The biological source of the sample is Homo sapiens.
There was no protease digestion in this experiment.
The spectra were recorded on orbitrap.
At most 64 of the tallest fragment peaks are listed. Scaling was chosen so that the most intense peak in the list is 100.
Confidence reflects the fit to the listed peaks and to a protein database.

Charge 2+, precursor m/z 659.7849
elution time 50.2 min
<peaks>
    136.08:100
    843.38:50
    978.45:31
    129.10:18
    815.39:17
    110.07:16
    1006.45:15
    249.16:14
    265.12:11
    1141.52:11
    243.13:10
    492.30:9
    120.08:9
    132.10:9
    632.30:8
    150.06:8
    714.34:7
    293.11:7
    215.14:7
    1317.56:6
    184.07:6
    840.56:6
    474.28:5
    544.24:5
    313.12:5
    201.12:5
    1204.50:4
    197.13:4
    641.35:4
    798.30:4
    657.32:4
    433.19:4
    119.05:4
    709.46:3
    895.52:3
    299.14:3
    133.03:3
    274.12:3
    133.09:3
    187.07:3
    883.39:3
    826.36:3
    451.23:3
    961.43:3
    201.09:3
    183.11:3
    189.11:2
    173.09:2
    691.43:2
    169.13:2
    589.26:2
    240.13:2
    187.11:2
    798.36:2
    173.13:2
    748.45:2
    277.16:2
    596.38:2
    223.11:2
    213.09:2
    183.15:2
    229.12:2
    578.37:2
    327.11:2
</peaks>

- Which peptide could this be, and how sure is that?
  REEELGEYYM - 0.99

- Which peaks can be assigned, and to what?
  136.08: immonium Y
843.38: b7
978.45: a8
815.39: a7
1006.45: b8
150.06: y1
714.34: b6
544.24: b4
313.12: y2
657.32: b5
826.36: b7-NH3

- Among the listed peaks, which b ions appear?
  b4, b5, b6, b7 and b8.

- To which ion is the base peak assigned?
  At m/z 136.08 the ion is immonium Y, which denotes the immonium ion of tyrosine.

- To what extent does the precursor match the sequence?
  Against the calculated m/z of 659.7846, the error is +0.4 ppm.

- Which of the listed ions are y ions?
  y1 and y2.